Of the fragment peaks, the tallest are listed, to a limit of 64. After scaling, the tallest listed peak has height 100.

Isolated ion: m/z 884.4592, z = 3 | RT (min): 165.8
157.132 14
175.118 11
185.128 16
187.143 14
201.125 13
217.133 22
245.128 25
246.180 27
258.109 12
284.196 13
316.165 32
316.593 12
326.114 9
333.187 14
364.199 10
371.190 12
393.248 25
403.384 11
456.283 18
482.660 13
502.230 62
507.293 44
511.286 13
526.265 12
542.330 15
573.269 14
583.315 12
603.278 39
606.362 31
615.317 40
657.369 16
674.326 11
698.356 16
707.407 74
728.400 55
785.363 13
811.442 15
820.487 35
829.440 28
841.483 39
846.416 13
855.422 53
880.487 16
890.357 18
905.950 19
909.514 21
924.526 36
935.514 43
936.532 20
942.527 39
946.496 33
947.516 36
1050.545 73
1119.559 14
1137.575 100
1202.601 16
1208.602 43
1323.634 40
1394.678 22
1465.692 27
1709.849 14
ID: LAEGLMLLTPFAADASDDLTVNFVK
Reliability: firm
Runners-up: nothing close
PTMs: none
Formula: C120H191N27O38S
Calculated mass: 2650.3564 Da
Error: -0.2 ppm
Explained intensity: 70%
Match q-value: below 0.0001
Taxon: Enterocloster citroniae
Order taken from the database: L1-A2, E3-G4, L5-M6, P10-F11, V24-K25
Peaks accounted for: 246.180 = y2+, 393.248 = y3+, 507.293 = y4+, 606.362 = y5+, 707.407 = y6+, 820.487 = y7+, 935.514 = y8+, 1050.545 = y9+, 1137.575 = y10+, 1208.602 = y11+, 1323.634 = y12+, 1394.678 = y13+, 1465.692 = y14+, 1709.849 = y16+, 855.422 = y16++, 905.950 = y17++, 185.128 = b2+, 371.190 = b4+, 615.317 = b6+, 728.400 = b7+, 841.483 = b8+, 942.527 = b9+, 1119.559 = y10-H2O+, 846.416 = y16-H2O++, 924.526 = b9-H2O+, 157.132 = a2+, 201.125 = int(TV), 217.133 = int(PF-CO), 245.128 = int(PF), 258.109 = int(AEG), 316.165 = int(PFA), 502.230 = int(PFAAD), 573.269 = int(PFAADA)

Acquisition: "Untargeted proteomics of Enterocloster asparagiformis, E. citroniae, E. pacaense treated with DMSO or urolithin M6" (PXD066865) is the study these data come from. Conditions of this sample: material: cell lysate; treatment: vehicle (DMSO); time: 4 h. Proteolysis was carried out with trypsin. Note that the instrument was Orbitrap Fusion.